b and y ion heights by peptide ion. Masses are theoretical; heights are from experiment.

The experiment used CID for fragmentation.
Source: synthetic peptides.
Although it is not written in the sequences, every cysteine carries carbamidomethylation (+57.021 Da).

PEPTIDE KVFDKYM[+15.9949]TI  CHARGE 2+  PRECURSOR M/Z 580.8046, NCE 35
#1 mz 228.171 intensity 0.12 [b2]
#2 mz 233.150 intensity 0.11 [y2]
#3 mz 336.175 intensity 0.01 [y5 2+]
#4 mz 375.239 intensity 0.08 [b3]
#5 mz 380.185 intensity 0.04 [y3]
#6 mz 391.216 intensity 0.03 [b6 2+]
#7 mz 393.689 intensity 0.01 [y6 2+]
#8 mz 464.733 intensity 0.09 [b7 2+]
#9 mz 467.223 intensity 0.02 [y7 2+]
#10 mz 490.266 intensity 0.33 [b4]
#11 mz 515.257 intensity 0.37 [b8 2+]
#12 mz 543.248 intensity 0.07 [y4]
#13 mz 618.361 intensity 0.13 [b5]
#14 mz 671.343 intensity 0.27 [y5]
#15 mz 781.424 intensity 0.10 [b6]
#16 mz 786.370 intensity 0.21 [y6]
#17 mz 928.460 intensity 0.22 [b7]
#18 mz 933.439 intensity 1.00 [y7]
#19 mz 1029.507 intensity 0.02 [b8]
#20 mz 1032.507 intensity 0.59 [y8]

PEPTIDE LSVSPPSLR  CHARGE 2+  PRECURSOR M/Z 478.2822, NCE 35
#1 mz 175.119 intensity 0.01 [y1]
#2 mz 201.123 intensity 0.15 [b2]
#3 mz 236.648 intensity 0.01 [y4 2+]
#4 mz 285.174 intensity 0.28 [y5 2+]
#5 mz 288.203 intensity 0.01 [y2]
#6 mz 300.192 intensity 0.05 [b3]
#7 mz 328.690 intensity 0.02 [y6 2+]
#8 mz 375.235 intensity 0.01 [y3]
#9 mz 378.224 intensity 0.27 [y7 2+]
#10 mz 387.224 intensity 0.38 [b4]
#11 mz 421.740 intensity 0.04 [y8 2+]
#12 mz 472.288 intensity 0.05 [y4]
#13 mz 484.277 intensity 0.01 [b5]
#14 mz 569.341 intensity 1.00 [y5]
#15 mz 581.329 intensity 0.01 [b6]
#16 mz 656.373 intensity 0.84 [y6]
#17 mz 668.361 intensity 0.01 [b7]
#18 mz 755.441 intensity 0.42 [y7]
#19 mz 781.445 intensity 0.01 [b8]
#20 mz 842.473 intensity 0.06 [y8]

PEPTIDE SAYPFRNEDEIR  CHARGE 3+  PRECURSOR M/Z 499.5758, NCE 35
#1 mz 159.076 intensity 0.04 [b2]
#2 mz 175.119 intensity 0.01 [y1]
#3 mz 209.126 intensity 0.01 [y3 2+]
#4 mz 266.640 intensity 0.01 [y4 2+]
#5 mz 288.203 intensity 0.02 [y2]
#6 mz 322.140 intensity 0.19 [b3]
#7 mz 331.161 intensity 0.01 [y5 2+]
#8 mz 361.685 intensity 0.01 [b6 2+]
#9 mz 388.183 intensity 0.01 [y6 2+]
#10 mz 417.246 intensity 0.02 [y3]
#11 mz 419.193 intensity 0.01 [b4]
#12 mz 466.233 intensity 0.01 [y7 2+]
#13 mz 483.227 intensity 0.01 [b8 2+]
#14 mz 532.273 intensity 0.02 [y4]
#15 mz 539.767 intensity 0.03 [y8 2+]
#16 mz 566.261 intensity 0.01 [b5]
#17 mz 605.262 intensity 0.01 [b10 2+]
#18 mz 661.315 intensity 0.01 [y5]
#19 mz 661.804 intensity 0.01 [b11 2+]
#20 mz 669.826 intensity 1.00 [y10 2+]
#21 mz 705.344 intensity 0.01 [y11 2+]
#22 mz 722.362 intensity 0.01 [b6]
#23 mz 775.358 intensity 0.01 [y6]
#24 mz 836.405 intensity 0.01 [b7]
#25 mz 965.448 intensity 0.01 [b8]

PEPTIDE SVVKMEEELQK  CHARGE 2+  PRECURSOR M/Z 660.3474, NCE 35
#1 mz 187.108 intensity 0.01 [b2]
#2 mz 273.159 intensity 0.01 [b5 2+]
#3 mz 275.171 intensity 0.08 [y2]
#4 mz 286.176 intensity 0.07 [b3]
#5 mz 388.195 intensity 0.30 [y6 2+]
#6 mz 388.255 intensity 0.30 [y3]
#7 mz 402.202 intensity 0.05 [b7 2+]
#8 mz 414.271 intensity 0.09 [b4]
#9 mz 517.298 intensity 0.46 [y4]
#10 mz 517.763 intensity 0.46 [y8 2+]
#11 mz 523.265 intensity 0.05 [b9 2+]
#12 mz 545.312 intensity 0.32 [b5]
#13 mz 567.297 intensity 0.99 [y9 2+]
#14 mz 587.295 intensity 0.14 [b10 2+]
#15 mz 646.341 intensity 0.38 [y5]
#16 mz 674.354 intensity 0.02 [b6]
#17 mz 775.383 intensity 0.37 [y6]
#18 mz 803.397 intensity 0.17 [b7]
#19 mz 906.424 intensity 1.00 [y7]
#20 mz 932.439 intensity 0.13 [b8]
#21 mz 1034.519 intensity 0.31 [y8]
#22 mz 1045.523 intensity 0.18 [b9]
#23 mz 1133.587 intensity 0.11 [y9]
#24 mz 1173.582 intensity 0.24 [b10]

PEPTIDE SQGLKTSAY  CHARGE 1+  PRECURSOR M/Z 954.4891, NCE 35
#1 mz 273.119 intensity 0.07 [b3]
#2 mz 340.150 intensity 0.01 [y3]
#3 mz 386.203 intensity 0.21 [b4]
#4 mz 441.198 intensity 0.01 [y4]
#5 mz 514.298 intensity 0.14 [b5]
#6 mz 569.293 intensity 0.26 [y5]
#7 mz 615.346 intensity 0.41 [b6]
#8 mz 682.377 intensity 0.05 [y6]
#9 mz 702.378 intensity 0.27 [b7]
#10 mz 739.398 intensity 0.31 [y7]
#11 mz 773.415 intensity 1.00 [b8]
#12 mz 867.457 intensity 0.01 [y8]

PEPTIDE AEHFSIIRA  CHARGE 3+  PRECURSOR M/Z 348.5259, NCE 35
#1 mz 123.582 intensity 0.01 [y2 2+]
#2 mz 180.124 intensity 0.05 [y3 2+]
#3 mz 201.087 intensity 0.04 [b2]
#4 mz 236.666 intensity 0.10 [y4 2+]
#5 mz 243.111 intensity 0.01 [b4 2+]
#6 mz 246.156 intensity 0.10 [y2]
#7 mz 280.182 intensity 0.02 [y5 2+]
#8 mz 286.627 intensity 0.14 [b5 2+]
#9 mz 338.146 intensity 0.05 [b3]
#10 mz 359.240 intensity 1.00 [y3]
#11 mz 399.711 intensity 0.01 [b7 2+]
#12 mz 422.245 intensity 0.14 [y7 2+]
#13 mz 472.324 intensity 0.20 [y4]
#14 mz 477.761 intensity 0.10 [b8 2+]
#15 mz 485.214 intensity 0.02 [b4]
#16 mz 486.767 intensity 0.24 [y8 2+]
#17 mz 559.356 intensity 0.02 [y5]
#18 mz 572.246 intensity 0.14 [b5]
#19 mz 685.330 intensity 0.03 [b6]
#20 mz 706.425 intensity 0.01 [y6]

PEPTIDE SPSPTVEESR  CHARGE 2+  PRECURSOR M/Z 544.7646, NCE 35
#1 mz 175.119 intensity 0.02 [y1]
#2 mz 185.092 intensity 0.24 [b2]
#3 mz 262.151 intensity 0.28 [y2]
#4 mz 272.124 intensity 0.18 [b3]
#5 mz 310.156 intensity 0.01 [y5 2+]
#6 mz 360.680 intensity 0.05 [y6 2+]
#7 mz 369.177 intensity 0.02 [b4]
#8 mz 391.194 intensity 0.11 [y3]
#9 mz 409.206 intensity 0.48 [y7 2+]
#10 mz 452.722 intensity 0.90 [y8 2+]
#11 mz 470.225 intensity 0.02 [b5]
#12 mz 501.249 intensity 0.31 [y9 2+]
#13 mz 520.236 intensity 0.35 [y4]
#14 mz 569.293 intensity 0.04 [b6]
#15 mz 619.305 intensity 0.15 [y5]
#16 mz 698.336 intensity 0.04 [b7]
#17 mz 720.352 intensity 0.17 [y6]
#18 mz 817.405 intensity 1.00 [y7]
#19 mz 827.378 intensity 0.13 [b8]
#20 mz 904.437 intensity 0.39 [y8]
#21 mz 914.410 intensity 0.02 [b9]
#22 mz 1001.490 intensity 0.01 [y9]

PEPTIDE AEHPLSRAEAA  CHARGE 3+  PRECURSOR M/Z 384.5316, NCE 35
#1 mz 161.092 intensity 0.04 [y2]
#2 mz 169.577 intensity 0.01 [b3 2+]
#3 mz 201.087 intensity 0.01 [b2]
#4 mz 218.103 intensity 0.01 [b4 2+]
#5 mz 259.140 intensity 0.01 [y5 2+]
#6 mz 274.645 intensity 0.01 [b5 2+]
#7 mz 290.135 intensity 0.01 [y3]
#8 mz 302.656 intensity 0.01 [y6 2+]
#9 mz 318.161 intensity 0.01 [b6 2+]
#10 mz 338.146 intensity 0.05 [b3]
#11 mz 359.198 intensity 0.01 [y7 2+]
#12 mz 361.172 intensity 0.04 [y4]
#13 mz 396.212 intensity 0.02 [b7 2+]
#14 mz 407.725 intensity 0.06 [y8 2+]
#15 mz 431.730 intensity 0.04 [b8 2+]
#16 mz 496.251 intensity 0.26 [b9 2+]
#17 mz 517.273 intensity 0.02 [y5]
#18 mz 531.770 intensity 1.00 [b10 2+]
#19 mz 540.775 intensity 0.07 [y10 2+]
#20 mz 548.283 intensity 0.01 [b5]
#21 mz 604.305 intensity 0.03 [y6]
#22 mz 814.442 intensity 0.01 [y8]
#23 mz 862.453 intensity 0.01 [b8]

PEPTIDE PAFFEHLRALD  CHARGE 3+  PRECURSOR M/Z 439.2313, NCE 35
#1 mz 134.045 intensity 0.03 [y1]
#2 mz 169.097 intensity 0.04 [b2]
#3 mz 247.129 intensity 0.03 [y2]
#4 mz 294.179 intensity 0.01 [y5 2+]
#5 mz 316.166 intensity 0.12 [b3]
#6 mz 318.166 intensity 0.03 [y3]
#7 mz 362.709 intensity 0.19 [y6 2+]
#8 mz 365.171 intensity 0.23 [b6 2+]
#9 mz 421.713 intensity 0.77 [b7 2+]
#10 mz 427.230 intensity 0.17 [y7 2+]
#11 mz 463.234 intensity 0.01 [b4]
#12 mz 474.267 intensity 0.16 [y4]
#13 mz 499.764 intensity 0.08 [b8 2+]
#14 mz 500.764 intensity 0.13 [y8 2+]
#15 mz 535.283 intensity 0.17 [b9 2+]
#16 mz 574.298 intensity 1.00 [y9 2+]
#17 mz 587.351 intensity 0.41 [y5]
#18 mz 591.825 intensity 0.11 [b10 2+]
#19 mz 592.277 intensity 0.18 [b5]
#20 mz 609.817 intensity 0.43 [y10 2+]
#21 mz 724.410 intensity 0.02 [y6]
#22 mz 729.336 intensity 0.03 [b6]
#23 mz 842.420 intensity 0.01 [b7]
#24 mz 853.453 intensity 0.02 [y7]

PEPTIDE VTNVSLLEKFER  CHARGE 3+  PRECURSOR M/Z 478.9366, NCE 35
#1 mz 175.119 intensity 0.01 [y1]
#2 mz 201.123 intensity 0.09 [b2]
#3 mz 226.119 intensity 0.01 [y3 2+]
#4 mz 290.166 intensity 0.01 [y4 2+]
#5 mz 304.162 intensity 0.01 [y2]
#6 mz 315.166 intensity 0.01 [b3]
#7 mz 354.687 intensity 0.01 [y5 2+]
#8 mz 411.229 intensity 0.01 [y6 2+]
#9 mz 414.235 intensity 0.02 [b4]
#10 mz 451.230 intensity 0.01 [y3]
#11 mz 467.771 intensity 0.02 [y7 2+]
#12 mz 501.267 intensity 0.01 [b5]
#13 mz 511.287 intensity 0.14 [y8 2+]
#14 mz 560.822 intensity 0.09 [y9 2+]
#15 mz 566.324 intensity 0.01 [b10 2+]
#16 mz 579.325 intensity 0.01 [y4]
#17 mz 614.351 intensity 0.01 [b6]
#18 mz 617.843 intensity 1.00 [y10 2+]
#19 mz 630.845 intensity 0.01 [b11 2+]
#20 mz 668.367 intensity 0.34 [y11 2+]
#21 mz 708.367 intensity 0.01 [y5]
#22 mz 727.435 intensity 0.01 [b7]
#23 mz 821.452 intensity 0.01 [y6]
#24 mz 856.477 intensity 0.01 [b8]
#25 mz 934.536 intensity 0.01 [y7]
#26 mz 1021.568 intensity 0.01 [y8]
#27 mz 1131.641 intensity 0.01 [b10]

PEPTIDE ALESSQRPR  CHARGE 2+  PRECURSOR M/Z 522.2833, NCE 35
#1 mz 175.119 intensity 0.08 [y1]
#2 mz 185.128 intensity 0.15 [b2]
#3 mz 272.172 intensity 0.40 [y2]
#4 mz 278.669 intensity 0.03 [y4 2+]
#5 mz 314.171 intensity 0.04 [b3]
#6 mz 322.185 intensity 0.06 [y5 2+]
#7 mz 365.701 intensity 1.00 [y6 2+]
#8 mz 401.203 intensity 0.03 [b4]
#9 mz 428.273 intensity 0.06 [y3]
#10 mz 430.223 intensity 0.25 [y7 2+]
#11 mz 435.227 intensity 0.02 [b8 2+]
#12 mz 486.765 intensity 0.19 [y8 2+]
#13 mz 488.235 intensity 0.02 [b5]
#14 mz 556.331 intensity 0.07 [y4]
#15 mz 616.294 intensity 0.01 [b6]
#16 mz 643.363 intensity 0.06 [y5]
#17 mz 730.395 intensity 0.12 [y6]
#18 mz 772.395 intensity 0.35 [b7]
#19 mz 859.438 intensity 0.07 [y7]
#20 mz 869.448 intensity 0.07 [b8]
#21 mz 972.522 intensity 0.01 [y8]

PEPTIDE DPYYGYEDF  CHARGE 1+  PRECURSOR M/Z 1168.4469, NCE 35
#1 mz 376.150 intensity 0.05 [b3]
#2 mz 410.156 intensity 0.01 [y3]
#3 mz 539.214 intensity 0.23 [b4]
#4 mz 573.219 intensity 0.05 [y4]
#5 mz 596.235 intensity 0.15 [b5]
#6 mz 630.241 intensity 0.06 [y5]
#7 mz 759.298 intensity 0.73 [b6]
#8 mz 793.304 intensity 0.51 [y6]
#9 mz 888.341 intensity 1.00 [b7]
#10 mz 956.367 intensity 0.24 [y7]
#11 mz 1003.368 intensity 0.86 [b8]
#12 mz 1053.420 intensity 0.05 [y8]

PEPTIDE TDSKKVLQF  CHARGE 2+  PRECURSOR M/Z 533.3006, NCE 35
#1 mz 166.086 intensity 0.03 [y1]
#2 mz 217.082 intensity 0.11 [b2]
#3 mz 294.145 intensity 0.05 [y2]
#4 mz 304.114 intensity 0.02 [b3]
#5 mz 330.190 intensity 0.01 [b6 2+]
#6 mz 381.747 intensity 0.01 [y6 2+]
#7 mz 386.732 intensity 0.01 [b7 2+]
#8 mz 407.229 intensity 0.04 [y3]
#9 mz 425.263 intensity 1.00 [y7 2+]
#10 mz 432.209 intensity 0.01 [b4]
#11 mz 450.761 intensity 0.16 [b8 2+]
#12 mz 482.777 intensity 0.08 [y8 2+]
#13 mz 506.297 intensity 0.03 [y4]
#14 mz 560.304 intensity 0.03 [b5]
#15 mz 634.392 intensity 0.11 [y5]
#16 mz 659.372 intensity 0.08 [b6]
#17 mz 762.487 intensity 0.04 [y6]
#18 mz 772.456 intensity 0.13 [b7]
#19 mz 849.519 intensity 0.10 [y7]
#20 mz 900.515 intensity 0.03 [b8]
#21 mz 964.546 intensity 0.01 [y8]